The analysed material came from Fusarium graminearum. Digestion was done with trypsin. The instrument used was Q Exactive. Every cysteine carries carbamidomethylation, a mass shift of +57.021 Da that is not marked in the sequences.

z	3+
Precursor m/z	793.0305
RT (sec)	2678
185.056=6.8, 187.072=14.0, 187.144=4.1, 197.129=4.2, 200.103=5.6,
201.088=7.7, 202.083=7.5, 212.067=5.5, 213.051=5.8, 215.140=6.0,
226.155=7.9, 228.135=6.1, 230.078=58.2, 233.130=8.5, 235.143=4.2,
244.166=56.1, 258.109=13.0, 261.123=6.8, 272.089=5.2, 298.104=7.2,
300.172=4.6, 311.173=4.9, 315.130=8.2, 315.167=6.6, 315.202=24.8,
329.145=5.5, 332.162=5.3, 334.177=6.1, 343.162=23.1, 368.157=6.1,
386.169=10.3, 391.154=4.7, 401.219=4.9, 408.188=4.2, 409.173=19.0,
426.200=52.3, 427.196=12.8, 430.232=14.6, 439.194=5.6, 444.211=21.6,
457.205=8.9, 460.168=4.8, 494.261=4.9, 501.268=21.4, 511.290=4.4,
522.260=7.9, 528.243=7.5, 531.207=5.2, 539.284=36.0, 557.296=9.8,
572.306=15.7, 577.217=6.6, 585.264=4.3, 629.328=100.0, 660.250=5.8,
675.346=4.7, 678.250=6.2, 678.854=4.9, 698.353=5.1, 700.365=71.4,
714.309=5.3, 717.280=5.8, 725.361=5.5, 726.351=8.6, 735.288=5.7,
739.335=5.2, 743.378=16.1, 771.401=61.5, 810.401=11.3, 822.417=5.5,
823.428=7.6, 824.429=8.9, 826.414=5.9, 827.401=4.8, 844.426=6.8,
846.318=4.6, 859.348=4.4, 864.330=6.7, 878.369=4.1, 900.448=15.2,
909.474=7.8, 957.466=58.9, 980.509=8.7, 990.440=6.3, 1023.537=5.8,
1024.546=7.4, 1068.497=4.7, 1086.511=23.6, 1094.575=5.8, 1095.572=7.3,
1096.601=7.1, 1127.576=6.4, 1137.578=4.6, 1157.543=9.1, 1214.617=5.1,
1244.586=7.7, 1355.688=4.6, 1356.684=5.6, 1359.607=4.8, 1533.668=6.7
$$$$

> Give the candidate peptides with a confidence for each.
DNLTLWTSSDSAEGEAAGAADAPK [near certain, 99%]

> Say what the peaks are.
internal EG = 187.072; internal LT-CO = 187.144; internal LT-H2O = 197.129; internal AAG = 200.103; internal AE = 201.088; a2 = 202.083; b2-H2O = 212.067; b2-NH3 = 213.051; internal LT = 215.140; y2-H2O = 226.155; internal NL = 228.135; b2 = 230.078; y2 = 244.166; internal AEG = 258.109; internal LW = 300.172; internal GAAD = 315.130; y7^2+ = 315.167; y3 = 315.202; internal GEAA = 329.145; b3 = 343.162; internal TLW = 401.219; b4-H2O = 426.200; y4 = 430.232; b4 = 444.211; y5 = 501.268; b5-H2O = 539.284; b5 = 557.296; y6 = 572.306; y7 = 629.328; y8 = 700.365; b6-H2O = 725.361; b6-NH3 = 726.351; b6 = 743.378; y9 = 771.401; b7-H2O = 826.414; b7-NH3 = 827.401; b7 = 844.426; y10 = 900.448; y11 = 957.466; y12-H2O = 1068.497; y12 = 1086.511; y13 = 1157.543; y14 = 1244.586; y15 = 1359.607; y17 = 1533.668
Likely co-fragmented peptide: GINSSFAVYQDVTGK/2 at m/z 793.40, with y7 = 810.401; y8 = 909.474; y9 = 980.509; y10 = 1127.576; y11 = 1214.617